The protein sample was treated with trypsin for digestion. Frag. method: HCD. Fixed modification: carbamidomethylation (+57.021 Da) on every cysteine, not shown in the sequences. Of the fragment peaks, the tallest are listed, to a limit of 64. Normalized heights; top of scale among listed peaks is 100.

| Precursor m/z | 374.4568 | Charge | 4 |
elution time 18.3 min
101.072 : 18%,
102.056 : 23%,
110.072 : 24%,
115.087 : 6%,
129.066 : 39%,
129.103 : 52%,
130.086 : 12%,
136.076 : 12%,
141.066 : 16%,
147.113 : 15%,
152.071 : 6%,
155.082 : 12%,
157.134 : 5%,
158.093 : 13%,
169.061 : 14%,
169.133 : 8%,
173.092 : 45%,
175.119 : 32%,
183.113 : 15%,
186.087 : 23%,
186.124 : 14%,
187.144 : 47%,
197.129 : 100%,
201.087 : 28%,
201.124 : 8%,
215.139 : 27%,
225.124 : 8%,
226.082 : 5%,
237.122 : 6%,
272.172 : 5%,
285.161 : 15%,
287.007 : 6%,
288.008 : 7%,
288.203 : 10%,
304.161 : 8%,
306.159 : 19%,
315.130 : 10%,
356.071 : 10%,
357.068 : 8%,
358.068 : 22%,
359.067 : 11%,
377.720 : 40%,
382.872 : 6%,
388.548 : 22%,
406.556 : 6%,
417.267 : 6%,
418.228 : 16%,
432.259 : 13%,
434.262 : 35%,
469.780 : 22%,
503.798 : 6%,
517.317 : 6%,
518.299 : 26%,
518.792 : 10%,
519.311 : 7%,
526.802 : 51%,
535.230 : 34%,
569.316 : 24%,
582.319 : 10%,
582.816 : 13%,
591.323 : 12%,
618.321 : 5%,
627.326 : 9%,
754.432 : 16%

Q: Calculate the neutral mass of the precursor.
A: By the relation M = (m/z − 1.00728) × 4, M is 1493.798 Da.

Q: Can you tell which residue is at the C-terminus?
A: Arginine, written R.

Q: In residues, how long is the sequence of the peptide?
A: It contains 13 residues.

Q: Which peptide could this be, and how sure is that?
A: EIAENALGKHKER - near certain

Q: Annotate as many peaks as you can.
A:
175.119,y1
304.161,y2
432.259,y3
569.316,y4
285.161,y4^2
754.432,y6
377.720,y6^2
434.262,y7^2
469.780,y8^2
526.802,y9^2
591.323,y10^2
418.228,y11^3
158.093,y1-NH3
582.319,y10-H2O^2
582.816,y10-NH3^2
225.124,b2-H2O
102.056,a1
215.139,a2
315.130,internal AEN
110.072,H immonium